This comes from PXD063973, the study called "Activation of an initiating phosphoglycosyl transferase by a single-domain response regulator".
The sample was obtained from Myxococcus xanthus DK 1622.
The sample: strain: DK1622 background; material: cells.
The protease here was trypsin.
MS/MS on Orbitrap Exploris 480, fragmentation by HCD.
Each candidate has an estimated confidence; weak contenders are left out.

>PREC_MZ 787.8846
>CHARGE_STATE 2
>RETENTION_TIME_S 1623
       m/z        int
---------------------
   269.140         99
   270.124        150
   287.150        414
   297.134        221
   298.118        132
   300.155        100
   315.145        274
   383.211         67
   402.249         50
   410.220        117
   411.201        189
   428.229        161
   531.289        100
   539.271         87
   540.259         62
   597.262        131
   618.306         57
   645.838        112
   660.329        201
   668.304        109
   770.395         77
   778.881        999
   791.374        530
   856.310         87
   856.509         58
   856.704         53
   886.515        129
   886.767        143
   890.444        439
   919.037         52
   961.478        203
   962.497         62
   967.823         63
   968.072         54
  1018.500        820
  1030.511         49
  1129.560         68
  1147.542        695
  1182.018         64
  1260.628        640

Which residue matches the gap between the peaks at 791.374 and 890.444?
Peak-to-peak difference 99.070; matches valine (V), residue mass 99.068.

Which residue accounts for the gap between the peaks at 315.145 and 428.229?
The residue mass of leucine or isoleucine (L/I) is 113.084, which matches the gap of 113.084.

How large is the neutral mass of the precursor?
1573.755 Da, obtained as 2 × (m/z − 1.00728).

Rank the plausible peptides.
QWLEGAVMEEQVR
Posterior probability: 0.99

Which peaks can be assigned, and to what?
[(287.150, "a2+"), (297.134, "b2-H2O+"), (298.118, "b2-NH3+"), (300.155, "internal LEG"), (315.145, "b2+"), (402.249, "y3+"), (410.220, "b3-H2O+"), (411.201, "b3-NH3+"), (428.229, "b3+"), (531.289, "y4+"), (597.262, "b5-NH3+"), (660.329, "y5+"), (668.304, "b6-NH3+"), (778.881, "precursor-H2O++"), (791.374, "y6+"), (890.444, "y7+"), (961.478, "y8+"), (1018.500, "y9+"), (1147.542, "y10+"), (1260.628, "y11+")]